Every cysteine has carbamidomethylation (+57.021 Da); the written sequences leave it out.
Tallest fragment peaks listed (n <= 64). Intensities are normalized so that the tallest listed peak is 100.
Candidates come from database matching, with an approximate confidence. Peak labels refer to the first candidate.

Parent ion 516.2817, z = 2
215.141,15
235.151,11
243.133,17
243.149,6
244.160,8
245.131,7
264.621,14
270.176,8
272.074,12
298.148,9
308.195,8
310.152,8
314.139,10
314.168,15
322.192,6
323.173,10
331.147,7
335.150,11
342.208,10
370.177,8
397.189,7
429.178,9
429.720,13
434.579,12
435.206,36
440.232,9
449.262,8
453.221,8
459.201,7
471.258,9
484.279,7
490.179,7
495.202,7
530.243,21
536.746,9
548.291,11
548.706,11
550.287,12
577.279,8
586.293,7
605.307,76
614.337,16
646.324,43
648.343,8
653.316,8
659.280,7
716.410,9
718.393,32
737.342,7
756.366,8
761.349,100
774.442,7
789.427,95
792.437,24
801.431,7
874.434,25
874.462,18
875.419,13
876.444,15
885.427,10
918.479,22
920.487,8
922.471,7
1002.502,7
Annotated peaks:
  215.141 a2
  243.133 b2
  314.168 b3
  435.206 y4
  484.279 b5
  548.291 y5
  605.307 y6
  718.393 y7
  789.427 y8
  918.479 y9
Interpretation: LEALGICGAK, 99%
Elemental formula: C44H78N12O14S
Theoretical neutral mass: 1030.5481 Da
Precursor mass error: +0.7 ppm
Share of listed intensity explained: 33%
Bonds covered: 6 of 9
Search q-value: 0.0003
Protein: Glutamate--tRNA ligase 1 (gltX1, Q57DB3)
Species: Brucella abortus
Precursor neutral mass: 1030.549 Da

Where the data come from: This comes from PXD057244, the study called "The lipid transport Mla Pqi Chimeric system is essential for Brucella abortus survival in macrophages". The biological source of the sample is Brucella abortus. The protein sample was treated with trypsin for digestion. Instrument of acquisition: timsTOF Pro.